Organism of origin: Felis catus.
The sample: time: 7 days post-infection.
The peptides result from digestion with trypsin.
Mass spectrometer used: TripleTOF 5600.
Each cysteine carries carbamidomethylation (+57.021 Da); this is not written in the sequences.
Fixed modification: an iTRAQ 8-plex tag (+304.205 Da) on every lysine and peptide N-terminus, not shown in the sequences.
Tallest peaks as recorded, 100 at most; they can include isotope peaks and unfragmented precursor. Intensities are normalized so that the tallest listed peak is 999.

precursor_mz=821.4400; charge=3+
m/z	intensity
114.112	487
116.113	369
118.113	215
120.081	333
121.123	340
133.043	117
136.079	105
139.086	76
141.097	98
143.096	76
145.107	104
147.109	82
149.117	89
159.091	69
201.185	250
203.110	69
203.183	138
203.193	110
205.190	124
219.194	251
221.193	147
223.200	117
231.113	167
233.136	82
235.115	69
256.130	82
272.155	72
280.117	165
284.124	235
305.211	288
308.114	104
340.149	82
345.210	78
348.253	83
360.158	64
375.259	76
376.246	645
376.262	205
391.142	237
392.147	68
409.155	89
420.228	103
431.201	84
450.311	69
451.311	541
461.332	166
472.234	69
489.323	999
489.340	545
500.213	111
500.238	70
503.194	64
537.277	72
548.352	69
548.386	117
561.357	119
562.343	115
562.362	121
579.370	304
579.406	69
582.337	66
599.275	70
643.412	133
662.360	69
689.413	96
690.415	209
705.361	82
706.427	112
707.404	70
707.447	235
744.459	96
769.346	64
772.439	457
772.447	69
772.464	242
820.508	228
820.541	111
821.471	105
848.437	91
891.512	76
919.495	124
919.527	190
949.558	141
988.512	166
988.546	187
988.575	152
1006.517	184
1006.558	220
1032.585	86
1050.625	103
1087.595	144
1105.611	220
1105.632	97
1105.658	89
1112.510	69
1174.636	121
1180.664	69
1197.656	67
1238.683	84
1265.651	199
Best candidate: ALPGEFSVCFTELQQK [high]
PTMs: only the fixed ones
Molecular formula: C97[13C]14H176N26[15N]2O32S
Calculated monoisotopic mass: 2461.3137 Da
Bond coverage: 13 of 15
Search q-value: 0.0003
Protein: 2'-5' oligoadenylate synthase (OAS2, A0ABI7Y4I1)
Residues: 172-187
Species: Felis catus
Precursor neutral mass: 2461.298 Da
Stretches of unproven order: P3-G4, E12-L13
Interpreted peaks:
451.311: y1
579.370: y2
707.447: y3
949.558: y5
1050.625: y6
1197.656: y7
376.246: b1
489.340: b2
643.412: b4
772.447: b5
919.527: b6
1006.558: b7
1105.611: b8
1265.651: b9
562.343: y2-NH3
690.415: y3-NH3
1032.585: y6-H2O
1180.664: y7-NH3
988.546: b7-H2O
1087.595: b8-H2O
348.253: a1
461.332: a2
744.459: a5
284.124: PGE internal
391.142: CFT-H2O internal
409.155: CFT internal
133.043: imm(C(cam))
305.211: tag ion
114.112: reporter
116.113: reporter
118.113: reporter
392.147: CFT-H2O internal iso1